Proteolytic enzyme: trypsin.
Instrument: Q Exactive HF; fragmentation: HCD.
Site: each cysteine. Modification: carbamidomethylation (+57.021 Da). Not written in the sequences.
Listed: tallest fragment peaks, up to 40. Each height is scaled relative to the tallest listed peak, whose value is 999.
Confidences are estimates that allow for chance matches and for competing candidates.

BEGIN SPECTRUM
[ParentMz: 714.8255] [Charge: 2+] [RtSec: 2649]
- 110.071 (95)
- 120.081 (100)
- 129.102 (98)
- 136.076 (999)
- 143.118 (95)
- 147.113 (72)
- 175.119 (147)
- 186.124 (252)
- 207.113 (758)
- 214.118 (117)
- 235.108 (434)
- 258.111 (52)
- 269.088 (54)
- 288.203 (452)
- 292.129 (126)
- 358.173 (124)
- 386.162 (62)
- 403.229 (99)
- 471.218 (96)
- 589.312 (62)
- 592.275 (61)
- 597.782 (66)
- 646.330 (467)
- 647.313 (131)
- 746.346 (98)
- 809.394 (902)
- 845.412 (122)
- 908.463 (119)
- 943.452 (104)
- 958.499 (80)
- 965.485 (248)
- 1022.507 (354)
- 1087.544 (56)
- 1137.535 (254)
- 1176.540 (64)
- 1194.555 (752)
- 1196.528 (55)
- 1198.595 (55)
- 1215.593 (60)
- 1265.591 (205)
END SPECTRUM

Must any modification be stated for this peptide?
Affirmative: deamidation on N4.

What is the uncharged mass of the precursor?
(m/z − 1.00728) × 2 = 1427.636 Da.

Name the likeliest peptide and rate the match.
YAGN[Deamidated]GGVYGWDLR
Match probability: 90%

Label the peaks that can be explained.
136.076 [imm Y], 175.119 [y1], 207.113 [a2], 214.118 [internal GGV], 235.108 [b2], 288.203 [y2], 292.129 [b3], 403.229 [y3], 589.312 [y4], 597.782 [y11²⁺], 646.330 [y5], 809.394 [y6], 908.463 [y7], 965.485 [y8], 1022.507 [y9], 1137.535 [y10], 1176.540 [y11-H2O], 1194.555 [y11], 1265.591 [y12]

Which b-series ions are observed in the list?
b2 and b3.

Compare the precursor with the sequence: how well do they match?
The expected m/z is 714.8308, making the error -7.4 ppm.

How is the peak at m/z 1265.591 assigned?
The ion observed at m/z 1265.591 is y12. It represents the last 12 residues (AGNGGVYGWDLR), charge 1+.

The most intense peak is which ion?
At m/z 136.076: imm Y, corresponding to the immonium ion of tyrosine.